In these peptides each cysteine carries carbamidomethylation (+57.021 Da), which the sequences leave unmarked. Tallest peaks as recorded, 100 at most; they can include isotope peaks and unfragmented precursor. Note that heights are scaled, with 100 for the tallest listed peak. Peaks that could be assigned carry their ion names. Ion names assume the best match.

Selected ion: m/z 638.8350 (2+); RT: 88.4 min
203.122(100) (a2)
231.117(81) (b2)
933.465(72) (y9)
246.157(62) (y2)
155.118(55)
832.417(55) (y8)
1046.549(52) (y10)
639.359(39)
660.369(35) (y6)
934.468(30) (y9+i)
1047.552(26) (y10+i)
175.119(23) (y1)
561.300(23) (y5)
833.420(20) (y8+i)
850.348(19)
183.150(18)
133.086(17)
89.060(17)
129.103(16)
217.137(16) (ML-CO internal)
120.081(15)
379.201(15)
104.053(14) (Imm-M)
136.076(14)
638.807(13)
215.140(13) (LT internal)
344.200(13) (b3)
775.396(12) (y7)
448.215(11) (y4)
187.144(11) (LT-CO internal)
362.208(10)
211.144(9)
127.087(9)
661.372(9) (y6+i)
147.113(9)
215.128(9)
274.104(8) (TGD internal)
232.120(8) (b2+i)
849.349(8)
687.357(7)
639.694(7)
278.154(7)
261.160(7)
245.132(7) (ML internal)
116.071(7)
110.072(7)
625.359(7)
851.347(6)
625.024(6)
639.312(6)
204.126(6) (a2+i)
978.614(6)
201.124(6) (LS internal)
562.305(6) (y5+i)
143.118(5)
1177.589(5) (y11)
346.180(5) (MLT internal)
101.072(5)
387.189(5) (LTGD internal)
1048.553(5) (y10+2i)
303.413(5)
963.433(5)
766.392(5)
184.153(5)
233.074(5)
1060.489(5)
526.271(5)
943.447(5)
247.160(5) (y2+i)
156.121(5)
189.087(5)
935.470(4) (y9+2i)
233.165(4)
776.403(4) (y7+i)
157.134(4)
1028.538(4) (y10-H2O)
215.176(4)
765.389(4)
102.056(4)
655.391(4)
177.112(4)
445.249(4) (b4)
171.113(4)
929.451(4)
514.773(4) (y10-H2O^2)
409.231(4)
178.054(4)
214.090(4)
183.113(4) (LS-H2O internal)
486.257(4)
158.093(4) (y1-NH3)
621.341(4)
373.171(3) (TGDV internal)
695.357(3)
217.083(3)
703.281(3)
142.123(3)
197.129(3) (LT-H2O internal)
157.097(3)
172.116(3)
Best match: VMLTGDVLSDAR
Confidence: 99%
Modifications: none | Molecular formula: C53H93N15O19S | Matched intensity: 61% | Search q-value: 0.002 | Protein: Protein translocase subunit SecD (secD, A0A0S4KY56) | Residues: 270-281 | Precursor neutral mass: 1275.655 Da | Residues the ladder does not order: S9-D10

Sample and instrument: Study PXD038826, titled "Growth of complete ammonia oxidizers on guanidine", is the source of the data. The sample is from Candidatus Nitrospira inopinata. Protease for the digest: trypsin. Spectra were acquired by HCD fragmentation; the instrument was Q Exactive HF.